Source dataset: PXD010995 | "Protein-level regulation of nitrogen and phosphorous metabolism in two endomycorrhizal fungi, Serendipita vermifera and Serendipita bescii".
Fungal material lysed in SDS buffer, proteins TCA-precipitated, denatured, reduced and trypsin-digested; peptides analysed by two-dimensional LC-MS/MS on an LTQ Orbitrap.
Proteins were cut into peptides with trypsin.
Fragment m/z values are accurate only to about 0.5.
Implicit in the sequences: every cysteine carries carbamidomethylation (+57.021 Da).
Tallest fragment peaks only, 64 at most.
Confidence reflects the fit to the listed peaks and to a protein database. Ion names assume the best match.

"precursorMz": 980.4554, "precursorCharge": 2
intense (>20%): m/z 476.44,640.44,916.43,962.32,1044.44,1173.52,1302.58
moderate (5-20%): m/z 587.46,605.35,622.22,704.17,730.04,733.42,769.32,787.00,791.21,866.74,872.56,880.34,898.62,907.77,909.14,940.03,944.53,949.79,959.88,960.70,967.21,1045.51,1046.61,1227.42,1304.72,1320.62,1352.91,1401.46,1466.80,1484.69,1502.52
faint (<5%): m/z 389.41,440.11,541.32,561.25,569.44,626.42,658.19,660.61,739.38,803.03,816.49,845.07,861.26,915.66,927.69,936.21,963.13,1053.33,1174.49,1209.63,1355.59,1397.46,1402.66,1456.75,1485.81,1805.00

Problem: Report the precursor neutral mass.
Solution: Evaluating 2 × (m/z − 1.00728) gives 1958.896 Da.

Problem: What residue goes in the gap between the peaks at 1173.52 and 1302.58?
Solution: Delta = 129.06; match: glutamate (E) (residue mass 129.04).

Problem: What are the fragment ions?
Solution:
- 476.44: y4
- 605.35: y5 +E
- 733.42: y6 +Q
- 1044.44: y9 +PDV
- 1173.52: y10 +E
- 1302.58: y11 +E
- 816.49: y14++ +ETV
- 845.07: y15++ +G
- 880.34: y16++ +A
- 658.19: b7
- 916.43: b9 +EE
- 1227.42: b12 +PDV
- 1355.59: b13 +Q
- 1484.69: b14 +E
- 440.11: b5-H2O
- 541.32: b6-H2O
- 640.44: b7-H2O
- 769.32: b8-H2O
- 1209.63: b12-H2O
- 1456.75: a14
- 1045.51: y9 isotope
- 1174.49: y10 isotope
- 1485.81: b14 isotope

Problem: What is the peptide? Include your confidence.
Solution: EAAGETVEEPDVQEPGFR
Confidence in the match: confident, 99%